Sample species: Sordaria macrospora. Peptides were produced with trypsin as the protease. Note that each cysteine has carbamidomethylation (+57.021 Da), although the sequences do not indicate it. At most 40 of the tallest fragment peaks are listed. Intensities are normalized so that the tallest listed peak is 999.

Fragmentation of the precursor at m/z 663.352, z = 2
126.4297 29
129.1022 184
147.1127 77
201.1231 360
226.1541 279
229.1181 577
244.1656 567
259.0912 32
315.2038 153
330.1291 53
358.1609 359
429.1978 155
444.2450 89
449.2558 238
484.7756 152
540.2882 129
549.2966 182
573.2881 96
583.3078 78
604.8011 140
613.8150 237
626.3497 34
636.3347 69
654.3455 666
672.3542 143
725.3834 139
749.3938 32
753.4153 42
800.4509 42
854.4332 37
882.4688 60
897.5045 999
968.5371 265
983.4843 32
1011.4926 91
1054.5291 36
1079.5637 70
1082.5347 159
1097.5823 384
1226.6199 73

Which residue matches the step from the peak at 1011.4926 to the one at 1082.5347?
The gap equals 71.0421 and corresponds to alanine (A), which has a residue mass of 71.0371.

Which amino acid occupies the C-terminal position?
It is lysine (K).

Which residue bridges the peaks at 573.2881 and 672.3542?
The spacing of 99.0661 matches valine (V), whose residue mass is 99.0684.

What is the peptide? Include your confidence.
VEEAPKVEEAPK (confidence 0.99)

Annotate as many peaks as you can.
y1 at 147.11, y2 at 244.17, y3 at 315.20, y4 at 444.25, y5 at 573.29, y6 at 672.35, y7 at 800.45, y8 at 897.50, y8++ at 449.26, y9 at 968.54, y9++ at 484.78, y10 at 1097.58, y10++ at 549.30, y11 at 1226.62, y11++ at 613.82, b2 at 229.12, b3 at 358.16, b4 at 429.20, b6 at 654.35, b7 at 753.42, b9 at 1011.49, b10 at 1082.53, y1-H2O at 129.10, y2-H2O at 226.15, y10-H2O at 1079.56, y10-H2O++ at 540.29, b6-H2O at 636.33, a2 at 201.12, a6 at 626.35, internal EE at 259.09, internal EEA at 330.13, internal PKVEE at 583.31

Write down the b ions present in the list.
b2, b3, b4, b6, b7, b9 and b10.

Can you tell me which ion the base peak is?
The annotation at m/z 897.5045 is y8, which stands for the last 8 residues (PKVEEAPK), charge 1+.

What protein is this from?
TauD/TfdA-like domain-containing protein (SMACR_05898, A0A8S9A128), residues 1126 to 1137.

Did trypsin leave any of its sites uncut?
After K6; 1 in total.